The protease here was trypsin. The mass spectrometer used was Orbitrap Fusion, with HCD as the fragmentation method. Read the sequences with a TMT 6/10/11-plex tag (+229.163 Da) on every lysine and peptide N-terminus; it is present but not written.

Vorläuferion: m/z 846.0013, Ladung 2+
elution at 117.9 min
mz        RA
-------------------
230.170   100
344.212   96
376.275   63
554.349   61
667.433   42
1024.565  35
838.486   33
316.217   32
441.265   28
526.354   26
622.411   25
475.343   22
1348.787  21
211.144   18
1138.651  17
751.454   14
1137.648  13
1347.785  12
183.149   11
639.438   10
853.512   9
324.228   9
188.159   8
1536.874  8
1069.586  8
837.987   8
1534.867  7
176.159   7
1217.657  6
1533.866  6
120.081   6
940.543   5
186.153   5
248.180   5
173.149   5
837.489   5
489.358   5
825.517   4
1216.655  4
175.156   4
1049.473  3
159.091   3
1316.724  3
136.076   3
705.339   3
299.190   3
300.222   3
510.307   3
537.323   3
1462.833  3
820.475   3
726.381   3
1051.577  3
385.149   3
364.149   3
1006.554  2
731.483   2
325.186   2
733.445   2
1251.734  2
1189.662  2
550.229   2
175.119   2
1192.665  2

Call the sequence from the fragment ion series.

The precursor sits at m/z 846.0013 with charge 2+, so the neutral mass is 1689.988 Da.

Beginning at water plus a proton (19.018), read the y ions from the C-terminus:
y1 376.275: +357.257 = K(+229.16)
y2 475.343: +99.068 = V
y3 622.411: +147.068 = F
y4 751.454: +129.043 = E
y5 838.486: +87.032 = S
y6 1024.565: +186.079 = W
y7 1137.648: +113.083 = L/I
y9 1347.785: +210.137 = a gap, perhaps L/I + P
Delta mass, final y ion to intact peptide (MH+): 343.21 = N with the terminal +229.16

b-ion series, N-terminus onward, starting at 1.007 (a proton):
b1 344.212: +343.205 = N with the terminal +229.16
b2 441.265: +97.053 = P
b3 554.349: +113.084 = L/I
b4 667.433: +113.084 = L/I
b5 853.512: +186.079 = W
b6 940.543: +87.031 = S
b7 1069.586: +129.043 = E
b8 1216.655: +147.069 = F
Difference between MH+ less water and the last b ion: 456.33 = a gap, perhaps K(+229.16) + V

The peptide matched here is NPIIWSEFVK; its mass is calculated as 1689.986 Da. The masses do not tell L from I, so that choice is not read from the ladders.

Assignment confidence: 99%
Matched peaks: {"120.08": "F immonium", "159.09": "W immonium", "183.15": "int PI-CO", "211.14": "int PI", "230.17": "tag ion", "316.22": "a1", "324.23": "int PII", "344.21": "b1", "364.15": "int SEF", "376.28": "y1", "441.27": "b2", "475.34": "y2", "510.31": "int PIIW", "526.35": "a3", "537.32": "b3-NH3", "550.23": "int WSEF", "554.35": "b3", "622.41": "y3", "639.44": "a4", "667.43": "b4", "726.38": "int PIIWSE", "733.45": "y4-H2O", "751.45": "y4", "820.48": "y5-H2O", "825.52": "a5", "837.49": "precursor-NH3^2+", "837.99": "precursor-NH3^2+ M+1", "838.49": "y5", "853.51": "b5", "940.54": "b6", "1006.55": "y6-H2O", "1024.57": "y6", "1051.58": "b7-H2O", "1069.59": "b7", "1137.65": "y7", "1138.65": "y7 M+1", "1216.66": "b8", "1347.79": "y9"}